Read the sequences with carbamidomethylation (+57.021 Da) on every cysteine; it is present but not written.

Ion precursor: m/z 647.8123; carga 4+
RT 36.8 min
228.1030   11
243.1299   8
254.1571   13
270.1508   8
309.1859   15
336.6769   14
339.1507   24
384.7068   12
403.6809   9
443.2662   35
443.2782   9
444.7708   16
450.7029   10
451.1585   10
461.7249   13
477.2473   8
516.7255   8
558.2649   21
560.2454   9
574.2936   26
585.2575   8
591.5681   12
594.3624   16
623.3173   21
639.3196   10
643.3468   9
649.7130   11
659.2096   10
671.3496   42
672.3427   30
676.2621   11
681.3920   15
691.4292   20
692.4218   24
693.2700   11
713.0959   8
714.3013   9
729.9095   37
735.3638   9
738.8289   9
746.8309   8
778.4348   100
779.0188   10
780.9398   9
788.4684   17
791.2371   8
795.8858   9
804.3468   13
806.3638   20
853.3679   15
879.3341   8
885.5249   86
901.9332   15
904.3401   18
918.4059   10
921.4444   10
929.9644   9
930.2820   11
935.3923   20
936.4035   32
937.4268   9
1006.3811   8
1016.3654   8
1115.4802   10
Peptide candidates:
* ELS[Phospho]HEDLEPPPEHIPPPPRPPK, good, 90%
Mods: phosphorylation on S3; Formula: C114H175N30O37P; Theoretical neutral mass: 2587.2472 Da; Explained intensity: 52%; From protein: Tyrosine-protein phosphatase non-receptor type 1 (PTPN1, P18031); Order taken from the database: E1-L2, S3-L7, P11-I14, P18-K22
Annotation:
594.36  y_5
691.43  y_6
788.47  y_7
885.52  y_8
443.27  y_8^2
681.39  y_12^2
729.91  y_13^2
778.43  y_14^2
243.13  b_2
904.34  b_7
693.27  b_6-H3PO4
806.36  b_7-H3PO4
403.68  b_7-H3PO4^2
935.39  b_8-H3PO4
516.73  b_9-H3PO4^2
746.83  b_13-H3PO4^2
623.32  precursor-H3PO4^4
254.16  internal PR
558.26  internal PPPEH
574.29  internal PPEHI
671.35  internal PPPEHI

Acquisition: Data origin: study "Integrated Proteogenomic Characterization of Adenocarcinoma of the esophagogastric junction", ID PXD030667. The material is from Homo sapiens. Proteolysis was carried out with trypsin. What were the spectra measured on? autoflex.